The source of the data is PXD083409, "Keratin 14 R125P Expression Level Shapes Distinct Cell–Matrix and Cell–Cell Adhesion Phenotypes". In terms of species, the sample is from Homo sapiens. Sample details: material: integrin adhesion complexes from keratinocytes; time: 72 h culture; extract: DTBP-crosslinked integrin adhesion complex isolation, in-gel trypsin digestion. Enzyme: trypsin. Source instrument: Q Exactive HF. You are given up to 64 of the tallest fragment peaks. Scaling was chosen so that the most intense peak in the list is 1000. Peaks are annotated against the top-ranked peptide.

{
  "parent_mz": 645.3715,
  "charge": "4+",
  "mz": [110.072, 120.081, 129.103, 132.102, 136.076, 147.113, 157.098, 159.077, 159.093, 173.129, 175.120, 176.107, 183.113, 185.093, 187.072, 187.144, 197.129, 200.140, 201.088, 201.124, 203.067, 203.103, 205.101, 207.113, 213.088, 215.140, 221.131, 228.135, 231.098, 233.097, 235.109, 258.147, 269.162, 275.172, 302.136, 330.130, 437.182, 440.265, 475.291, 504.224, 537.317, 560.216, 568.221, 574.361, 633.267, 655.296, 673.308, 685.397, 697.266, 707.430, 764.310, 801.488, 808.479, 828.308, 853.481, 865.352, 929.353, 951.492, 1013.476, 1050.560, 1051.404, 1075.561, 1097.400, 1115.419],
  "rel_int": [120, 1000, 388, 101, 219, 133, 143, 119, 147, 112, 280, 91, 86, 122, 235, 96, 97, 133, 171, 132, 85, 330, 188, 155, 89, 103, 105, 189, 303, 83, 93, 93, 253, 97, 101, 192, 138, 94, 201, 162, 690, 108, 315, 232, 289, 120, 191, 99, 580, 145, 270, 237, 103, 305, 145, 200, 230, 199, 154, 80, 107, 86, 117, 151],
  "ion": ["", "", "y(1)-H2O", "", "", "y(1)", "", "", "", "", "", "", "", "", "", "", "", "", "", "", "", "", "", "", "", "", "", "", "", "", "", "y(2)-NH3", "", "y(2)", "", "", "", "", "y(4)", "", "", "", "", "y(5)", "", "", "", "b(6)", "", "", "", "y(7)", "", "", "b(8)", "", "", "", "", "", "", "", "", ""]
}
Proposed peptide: LKQEVSPALNNLQQTLNIVTVQK, highly likely
PTMs: none
Mass error: +3.1 ppm
Explained intensity: 13%
Backbone bonds with an ion: 7 of 22
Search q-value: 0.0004
Source protein: Laminin subunit alpha-3 (LAMA3, Q16787)
Location: 2237-2259
Taxon: Homo sapiens
Neutral mass: 2577.457 Da
Order not shown by the fragments: L1-S6, P7-A8, L9-L16, N17-I18, T20-V21